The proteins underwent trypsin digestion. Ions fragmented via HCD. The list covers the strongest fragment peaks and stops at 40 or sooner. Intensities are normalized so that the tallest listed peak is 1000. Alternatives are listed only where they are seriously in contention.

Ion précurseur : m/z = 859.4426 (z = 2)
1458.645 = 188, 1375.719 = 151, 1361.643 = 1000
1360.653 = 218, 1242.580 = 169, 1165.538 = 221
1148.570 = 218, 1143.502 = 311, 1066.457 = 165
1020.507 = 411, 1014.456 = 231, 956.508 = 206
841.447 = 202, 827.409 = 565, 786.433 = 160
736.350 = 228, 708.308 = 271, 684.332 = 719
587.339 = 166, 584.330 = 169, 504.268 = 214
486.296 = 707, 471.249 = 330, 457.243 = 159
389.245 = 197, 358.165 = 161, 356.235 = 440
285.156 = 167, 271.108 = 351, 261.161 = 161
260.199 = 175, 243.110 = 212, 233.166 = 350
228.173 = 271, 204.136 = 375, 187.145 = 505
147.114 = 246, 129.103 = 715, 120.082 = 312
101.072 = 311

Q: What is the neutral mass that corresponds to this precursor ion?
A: 1716.871 Da, calculated as (m/z − 1.00728) × 2.

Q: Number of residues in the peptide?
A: It contains 15 residues.

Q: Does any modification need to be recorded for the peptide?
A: Yes. On the peptide: oxidation on M8.

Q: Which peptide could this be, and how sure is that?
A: TIQNLQSM(+15.99)AQTPELK (90%)

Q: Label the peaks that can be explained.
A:
101.072 → Imm-Q
129.103 → y1-H2O
147.114 → y1
187.145 → a2
260.199 → y2
389.245 → y3
457.243 → b4
486.296 → y4
587.339 → y5
786.433 → y7
956.508 → y9-CH4SO
1020.507 → y9
1148.570 → y10
1375.719 → y12

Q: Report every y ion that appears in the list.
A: y1, y2, y3, y4, y5, y7, y9, y10 and y12.

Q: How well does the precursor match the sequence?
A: The theoretical m/z is 859.4431, which gives an error of -0.6 ppm.

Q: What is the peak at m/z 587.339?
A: The identity of the m/z 587.339 peak is y5: the last 5 residues (TPELK), charge 1+.

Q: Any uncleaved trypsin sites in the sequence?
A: No.